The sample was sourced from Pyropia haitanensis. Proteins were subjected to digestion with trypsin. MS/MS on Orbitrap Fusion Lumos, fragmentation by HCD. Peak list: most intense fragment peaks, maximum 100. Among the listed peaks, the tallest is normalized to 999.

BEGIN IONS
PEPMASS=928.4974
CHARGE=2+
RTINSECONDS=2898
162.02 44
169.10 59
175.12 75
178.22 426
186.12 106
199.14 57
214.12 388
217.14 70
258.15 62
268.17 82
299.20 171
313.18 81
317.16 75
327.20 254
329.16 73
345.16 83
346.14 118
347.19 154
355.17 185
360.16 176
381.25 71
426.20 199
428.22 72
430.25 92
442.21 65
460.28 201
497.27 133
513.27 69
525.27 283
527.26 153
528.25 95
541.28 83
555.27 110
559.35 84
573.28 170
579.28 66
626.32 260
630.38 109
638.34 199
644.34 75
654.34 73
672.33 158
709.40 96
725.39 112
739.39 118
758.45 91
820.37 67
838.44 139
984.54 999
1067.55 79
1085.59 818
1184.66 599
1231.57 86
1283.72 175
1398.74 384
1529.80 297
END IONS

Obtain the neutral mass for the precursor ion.
In daltons, 1854.980, from (m/z − 1.00728) × 2.

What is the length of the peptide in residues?
18 amino acid residues.

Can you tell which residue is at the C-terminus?
Lysine, K.

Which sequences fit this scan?
GGVIMDVVTPEQAVIAEK
Probability correct: 0.99

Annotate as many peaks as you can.
186.12 [a3] | 214.12 [b3] | 258.15 [y2-H2O] | 327.20 [b4] | 346.14 [MDV internal] | 347.19 [y3] | 355.17 [PEQ internal] | 360.16 [IMD internal] | 426.20 [PEQA internal] | 428.22 [EQAV internal] | 460.28 [y4] | 525.27 [PEQAV internal] | 555.27 [b6-H2O] | 559.35 [y5] | 573.28 [b6] | 630.38 [y6] | 654.34 [b7-H2O] | 672.33 [b7] | 758.45 [y7] | 984.54 [y9] | 1067.55 [y10-H2O] | 1085.59 [y10] | 1184.66 [y11] | 1283.72 [y12] | 1398.74 [y13] | 1529.80 [y14]

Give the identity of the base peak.
m/z 984.54 is identified as y9, representing the last 9 residues (PEQAVIAEK), charge 1+.

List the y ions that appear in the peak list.
y3, y4, y5, y6, y7, y9, y10, y11, y12, y13 and y14.

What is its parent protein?
Uncharacterized protein (I4F81_008778, A0ACC3C852, Pyropia yezoensis), residues 52 to 69.

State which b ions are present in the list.
b3, b4, b6 and b7.